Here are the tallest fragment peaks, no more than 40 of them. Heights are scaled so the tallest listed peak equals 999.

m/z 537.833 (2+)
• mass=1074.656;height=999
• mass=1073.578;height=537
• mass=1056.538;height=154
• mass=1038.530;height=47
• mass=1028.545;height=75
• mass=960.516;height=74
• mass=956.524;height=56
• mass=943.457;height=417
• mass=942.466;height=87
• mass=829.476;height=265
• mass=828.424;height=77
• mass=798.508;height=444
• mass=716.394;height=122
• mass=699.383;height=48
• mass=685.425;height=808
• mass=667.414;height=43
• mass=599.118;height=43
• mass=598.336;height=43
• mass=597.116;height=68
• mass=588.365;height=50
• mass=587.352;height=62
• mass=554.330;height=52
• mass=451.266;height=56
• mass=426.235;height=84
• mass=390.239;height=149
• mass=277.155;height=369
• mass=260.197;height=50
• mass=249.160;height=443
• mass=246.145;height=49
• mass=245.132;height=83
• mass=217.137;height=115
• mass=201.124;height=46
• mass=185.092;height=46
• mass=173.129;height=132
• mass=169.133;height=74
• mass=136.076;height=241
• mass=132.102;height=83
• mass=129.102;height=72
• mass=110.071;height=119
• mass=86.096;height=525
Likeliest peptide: YIIPSLQKL, 99%
Modifications: none
Monoisotopic mass: 1073.6485 Da
Bond coverage: 4 of 8
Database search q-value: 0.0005
Protein match: Protein sidekick-1 (SDK1, Q7Z5N4)
Position in protein: 154-162
Precursor neutral mass: 1073.651 Da
Order not fixed by the main ion series: Y1-I2, P4-Q7
Fragment annotation:
y1	132.102
y2	260.197
y6	685.425
y7	798.508
b2	277.155
b3	390.239
y6-H2O	667.414
a2	249.160
precursor	1074.656
int SL-CO	173.129
int PS	185.092
int SL	201.124
int PSLQ	426.235
int PSLQK	554.330
imm. L/I	86.096
imm. Y	136.076
Another precursor seems to contribute: IMLEALERV (2+), giving b2 245.132, y5 587.352, y6 716.394, y7 829.476, b8 956.524, y8 960.516

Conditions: This one is from Homo sapiens. Recorded for this sample: run type: fraction series; strain: SK-N-MC expressing HLA-A*02:01; material: cells; health: Ewing sarcoma; treatment: untreated; extract: HLA class I peptides (bb7.2 immunoprecipitation); fraction: 9. Digestion enzyme: none used. Instrument of acquisition: Orbitrap Fusion.